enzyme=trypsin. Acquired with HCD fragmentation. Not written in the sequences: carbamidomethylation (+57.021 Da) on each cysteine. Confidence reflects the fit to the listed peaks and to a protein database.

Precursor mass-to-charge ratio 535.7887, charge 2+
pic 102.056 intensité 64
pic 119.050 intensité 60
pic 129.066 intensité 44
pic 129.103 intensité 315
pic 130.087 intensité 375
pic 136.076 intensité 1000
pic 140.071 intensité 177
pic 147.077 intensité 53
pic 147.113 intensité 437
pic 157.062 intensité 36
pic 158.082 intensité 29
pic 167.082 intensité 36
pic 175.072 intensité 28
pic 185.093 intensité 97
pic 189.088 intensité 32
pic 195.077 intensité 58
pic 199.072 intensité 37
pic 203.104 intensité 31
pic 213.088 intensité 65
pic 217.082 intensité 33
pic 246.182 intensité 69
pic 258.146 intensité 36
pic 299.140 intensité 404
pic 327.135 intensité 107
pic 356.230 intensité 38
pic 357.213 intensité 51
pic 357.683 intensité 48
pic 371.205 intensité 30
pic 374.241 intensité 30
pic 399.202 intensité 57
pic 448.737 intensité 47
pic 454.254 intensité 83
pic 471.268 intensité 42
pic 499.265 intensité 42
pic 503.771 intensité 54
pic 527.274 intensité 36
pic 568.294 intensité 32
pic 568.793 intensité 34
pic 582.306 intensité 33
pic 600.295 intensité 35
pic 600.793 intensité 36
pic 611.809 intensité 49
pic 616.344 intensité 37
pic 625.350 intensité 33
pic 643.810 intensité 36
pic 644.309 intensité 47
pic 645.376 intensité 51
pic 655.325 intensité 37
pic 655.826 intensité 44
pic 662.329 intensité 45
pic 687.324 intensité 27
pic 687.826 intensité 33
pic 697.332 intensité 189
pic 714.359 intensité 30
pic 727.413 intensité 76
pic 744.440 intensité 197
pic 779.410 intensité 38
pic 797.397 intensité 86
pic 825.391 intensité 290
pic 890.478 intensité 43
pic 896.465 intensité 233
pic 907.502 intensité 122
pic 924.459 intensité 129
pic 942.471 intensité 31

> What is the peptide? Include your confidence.
#1 YYVRDQVK: almost certain, 99%

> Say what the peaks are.
y1 at 147.113, y2 at 246.182, y3 at 374.241, y5 at 645.376, y6 at 744.440, y7 at 907.502, y7++ at 454.254, b2 at 327.135, b4 at 582.306, b5 at 697.332, b6 at 825.391, b7 at 924.459, y1-H2O at 129.103, y1-NH3 at 130.087, y3-H2O at 356.230, y3-NH3 at 357.213, y6-NH3 at 727.413, y7-NH3 at 890.478, a2 at 299.140, a6 at 797.397, a7 at 896.465, parent-NH3++ at 527.274, internal-VRD at 371.205, internal-VRDQ at 499.265, imm(Y) at 136.076

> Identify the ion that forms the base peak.
m/z 136.076 represents imm(Y), namely the immonium ion of tyrosine.